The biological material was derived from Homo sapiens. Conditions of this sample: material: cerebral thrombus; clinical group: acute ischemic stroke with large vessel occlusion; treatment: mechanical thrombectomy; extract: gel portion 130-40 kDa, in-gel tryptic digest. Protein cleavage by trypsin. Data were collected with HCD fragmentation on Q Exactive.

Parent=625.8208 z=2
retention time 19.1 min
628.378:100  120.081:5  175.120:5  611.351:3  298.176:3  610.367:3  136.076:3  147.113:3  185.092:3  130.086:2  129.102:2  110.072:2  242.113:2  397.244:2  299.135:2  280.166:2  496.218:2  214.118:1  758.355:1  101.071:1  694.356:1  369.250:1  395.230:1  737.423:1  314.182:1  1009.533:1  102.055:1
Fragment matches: 147.11 [y1]; 395.23 [y3]; 737.42 [y6]; 1009.53 [y9]; 242.11 [b2]; 299.14 [b3]; 129.10 [y1-H2O]; 130.09 [y1-NH3]; 496.22 [b5-H2O]; 214.12 [a2]; 101.07 [immonium Q]; 120.08 [immonium F]
Assignment: [Formyl]-NVGSQTLQTFK 40%